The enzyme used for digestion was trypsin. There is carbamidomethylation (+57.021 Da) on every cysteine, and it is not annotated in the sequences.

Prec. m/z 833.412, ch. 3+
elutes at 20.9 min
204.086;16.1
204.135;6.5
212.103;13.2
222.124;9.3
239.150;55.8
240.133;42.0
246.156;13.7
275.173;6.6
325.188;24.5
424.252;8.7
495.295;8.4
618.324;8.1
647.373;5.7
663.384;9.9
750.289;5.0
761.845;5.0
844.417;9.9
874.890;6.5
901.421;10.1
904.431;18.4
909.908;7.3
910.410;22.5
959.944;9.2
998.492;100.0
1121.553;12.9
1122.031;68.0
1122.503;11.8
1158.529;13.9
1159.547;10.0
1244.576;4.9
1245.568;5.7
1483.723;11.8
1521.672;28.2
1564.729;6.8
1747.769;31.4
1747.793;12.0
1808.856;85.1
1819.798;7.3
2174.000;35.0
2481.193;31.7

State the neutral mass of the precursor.
2497.214 Da, obtained as 3 × (m/z − 1.00728).

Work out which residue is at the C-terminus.
K (lysine).

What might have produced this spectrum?
1. QKPNLVAPEPEHCPGPESQQAGK (confident)

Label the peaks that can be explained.
- y(10), 998.492
- b(2)-H2O, 239.150
- b(2)-NH3, 240.133
- y(16), 1747.769
- y(14), 1521.672
- internal PNL, 325.188
- y(11), 1158.529
- internal PN, 212.103
- y(21)++, 1121.553
- b(13)-NH3, 1483.723
- y(9), 901.421
- b(6)-NH3, 663.384
- y(8), 844.417
- internal PNLVA, 495.295
- y(6), 618.324
- y(17)++, 909.908
- y(3), 275.173
- y(2), 204.135
- internal PEPEHC, 750.289

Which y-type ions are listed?
y2, y3, y6, y8, y9, y10, y11, y14, y16, y17 and y21.

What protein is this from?
Cytosolic Fe-S cluster assembly factor NBP35 (NBP35, A0A8S8ZC52), residues 24 to 46.